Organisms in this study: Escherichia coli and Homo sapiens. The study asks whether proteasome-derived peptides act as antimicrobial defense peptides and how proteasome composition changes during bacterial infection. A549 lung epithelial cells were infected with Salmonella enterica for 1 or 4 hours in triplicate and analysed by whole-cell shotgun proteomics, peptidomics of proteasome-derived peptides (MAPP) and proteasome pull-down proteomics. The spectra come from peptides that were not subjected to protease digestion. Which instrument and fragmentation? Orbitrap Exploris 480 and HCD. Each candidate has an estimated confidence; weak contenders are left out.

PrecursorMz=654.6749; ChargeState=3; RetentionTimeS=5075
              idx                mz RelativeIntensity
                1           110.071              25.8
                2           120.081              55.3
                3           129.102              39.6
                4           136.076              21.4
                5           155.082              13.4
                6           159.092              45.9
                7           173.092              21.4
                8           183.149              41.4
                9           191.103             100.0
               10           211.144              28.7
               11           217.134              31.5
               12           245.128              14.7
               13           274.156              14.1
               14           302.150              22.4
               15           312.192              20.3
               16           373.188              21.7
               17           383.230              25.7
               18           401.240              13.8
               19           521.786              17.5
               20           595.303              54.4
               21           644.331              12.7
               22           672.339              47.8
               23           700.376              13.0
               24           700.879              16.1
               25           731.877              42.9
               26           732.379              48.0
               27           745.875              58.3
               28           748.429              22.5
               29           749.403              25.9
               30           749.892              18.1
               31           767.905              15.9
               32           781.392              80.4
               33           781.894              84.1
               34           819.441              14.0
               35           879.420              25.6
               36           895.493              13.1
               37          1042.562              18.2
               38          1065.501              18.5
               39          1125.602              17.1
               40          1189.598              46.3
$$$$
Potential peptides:
- PFPRLHFFM(+15.99)PGFAPLTA - 0.99
Elemental formula: C97H136N22O20S
Matched intensity: 71%
Cleavages seen: 9 of 16
Order taken from the database: P1-F2, P3-H6, P10-G11, P14-L15, T16-A17
Labelled peaks:
191.103 → y2+
781.894 → b13++ M+1
781.392 → b13++
745.875 → b12++
120.081 → immonium F
595.303 → b9++
672.339 → b11++
1189.598 → b9+
183.149 → PL-CO internal
217.134 → a2+
211.144 → PL internal
110.071 → immonium H
383.230 → y4-H2O+
748.429 → b6+
302.150 → PGF internal
373.188 → PGFA internal
173.092 → y2-H2O+
312.192 → PLT internal
1042.562 → b8+
521.786 → b8++
1125.602 → b9-CH4SO+
245.128 → b2+
401.240 → y4+
155.082 → PG internal
895.493 → b7+